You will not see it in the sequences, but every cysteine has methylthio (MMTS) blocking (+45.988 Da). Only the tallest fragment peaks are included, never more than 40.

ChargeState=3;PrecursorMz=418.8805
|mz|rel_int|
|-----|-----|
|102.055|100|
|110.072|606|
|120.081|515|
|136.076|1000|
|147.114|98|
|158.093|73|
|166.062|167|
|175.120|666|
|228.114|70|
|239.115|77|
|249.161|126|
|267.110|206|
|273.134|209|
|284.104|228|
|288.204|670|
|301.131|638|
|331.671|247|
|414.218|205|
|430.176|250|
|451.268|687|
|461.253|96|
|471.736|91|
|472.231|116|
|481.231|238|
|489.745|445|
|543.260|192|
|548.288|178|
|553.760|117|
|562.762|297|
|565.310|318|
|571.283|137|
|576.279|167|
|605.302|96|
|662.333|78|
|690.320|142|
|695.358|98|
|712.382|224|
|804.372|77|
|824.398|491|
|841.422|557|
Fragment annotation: 102.055 = immonium E, 110.072 = immonium H, 120.081 = immonium F, 136.076 = immonium Y, 158.093 = y1-NH3, 175.120 = y1, 239.115 = internal HE-CO, 249.161 = a2, 267.110 = internal HE, 273.134 = internal YH-CO, 288.204 = y2, 301.131 = internal YH, 414.218 = b3, 430.176 = internal YHE, 451.268 = y3, 481.231 = y7-NH3++, 489.745 = y7++, 543.260 = b4, 548.288 = y4-NH3, 562.762 = y8-NH3++, 565.310 = y4, 571.283 = y8++, 662.333 = a5, 690.320 = b5, 695.358 = y5-NH3, 712.382 = y5, 804.372 = b6, 824.398 = y6-NH3, 841.422 = y6
Interpretation: LYHEFNYIR - 0.99
Modifications: none
Chemical formula: C60H83N15O15
Calculated mass: 1253.6193 Da
Precursor mass error: +0.3 ppm
From protein: V-type proton ATPase subunit d (VMA6, P32366)
Location: 76-84
Taxon: Saccharomyces cerevisiae
Observed mass: 1253.620 Da
Residues whose order the peaks leave open: none

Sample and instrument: Taxonomy: Saccharomyces cerevisiae. Experimental condition: material: mitochondria; method: Orbitrap Exploris 480, DDA positive mode. Digestion: trypsin.